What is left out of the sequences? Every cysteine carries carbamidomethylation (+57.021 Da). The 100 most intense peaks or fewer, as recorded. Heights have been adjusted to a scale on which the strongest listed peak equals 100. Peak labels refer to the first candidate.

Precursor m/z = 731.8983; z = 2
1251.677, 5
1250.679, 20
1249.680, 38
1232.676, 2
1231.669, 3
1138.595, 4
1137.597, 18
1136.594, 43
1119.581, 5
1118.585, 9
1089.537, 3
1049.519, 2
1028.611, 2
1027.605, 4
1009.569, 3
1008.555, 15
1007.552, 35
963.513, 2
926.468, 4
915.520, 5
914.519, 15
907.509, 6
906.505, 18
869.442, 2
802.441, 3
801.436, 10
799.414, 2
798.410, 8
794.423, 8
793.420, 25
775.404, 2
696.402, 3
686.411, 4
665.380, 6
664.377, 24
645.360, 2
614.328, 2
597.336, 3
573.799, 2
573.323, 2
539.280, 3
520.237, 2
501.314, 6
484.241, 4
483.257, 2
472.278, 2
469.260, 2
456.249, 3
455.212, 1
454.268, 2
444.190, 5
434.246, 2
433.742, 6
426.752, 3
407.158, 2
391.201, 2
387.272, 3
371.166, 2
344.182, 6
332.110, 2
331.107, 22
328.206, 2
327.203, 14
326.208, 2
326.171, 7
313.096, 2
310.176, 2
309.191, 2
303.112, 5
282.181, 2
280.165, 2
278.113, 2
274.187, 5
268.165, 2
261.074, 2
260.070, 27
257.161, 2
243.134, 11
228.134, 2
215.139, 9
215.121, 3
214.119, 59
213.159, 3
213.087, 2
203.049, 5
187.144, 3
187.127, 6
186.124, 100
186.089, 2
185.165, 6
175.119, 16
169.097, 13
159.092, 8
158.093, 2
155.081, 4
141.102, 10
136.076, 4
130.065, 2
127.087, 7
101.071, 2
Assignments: y1 = 175.119 | y2 = 274.187 | y3 = 387.272 | y4 = 501.314 | y5 = 664.377 | y6 = 793.420 | y7 = 906.505 | y8 = 1007.552 | y9 = 1136.594 | y10 = 1249.680 | b2 = 214.119 | b3 = 327.203 | b4 = 456.249 | y1-NH3 = 158.093 | y2-NH3 = 257.161 | y6-H2O = 775.404 | y9-H2O = 1118.585 | y10-H2O = 1231.669 | b3-H2O = 309.191 | b3-NH3 = 310.176 | b5-H2O = 539.280 | a2 = 186.124 | internal-VI-CO = 185.165 | internal-TL-CO = 187.144 | internal-VI = 213.159 | internal-TL = 215.139 | internal-NI = 228.134 | internal-IE = 243.134 | internal-YN = 278.113 | internal-IET-H2O = 326.171 | internal-IET = 344.182 | internal-YNI = 391.201 | internal-EYN = 407.158 | internal-LEYN = 520.237 | immonium Y = 136.076 | a2 isotope = 187.127 | b2 isotope = 215.121 | b3 isotope = 328.206 | y5 isotope = 665.380 | y6 isotope = 794.423 | y7 isotope = 907.509 | y8 isotope = 1008.555 | y9-H2O isotope = 1119.581 | y9 isotope = 1137.597 | y9 2nd isotope = 1138.595 | y10-H2O isotope = 1232.676 | y10 isotope = 1250.679 | y10 2nd isotope = 1251.677
Candidate: NVIETLEYNIVR, probability 99%
PTMs: none
Molecular formula: C65H107N17O21
Calculated monoisotopic mass: 1461.7827 Da
Precursor mass error: -0.5 ppm
Bond coverage: 10 of 11
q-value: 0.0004
Precursor neutral mass: 1461.782 Da

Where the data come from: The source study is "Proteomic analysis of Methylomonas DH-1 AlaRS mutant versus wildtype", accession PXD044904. The analysed material came from Methylomonas sp. The study asks why a single-point mutation (L219M) in alanyl-tRNA synthetase raises lactate tolerance in the methanotroph Methylomonas sp. DH-1. Whole-cell proteomes of strains carrying wild-type AlaRS or AlaRS L219M were compared under normal growth and lactate stress. Sample conditions: strain: DH-1; material: cells; medium: nitrate mineral salts medium with 20% methane. Enzymatic digestion was performed using trypsin. The instrument was Q Exactive Plus, and the fragmentation method was HCD.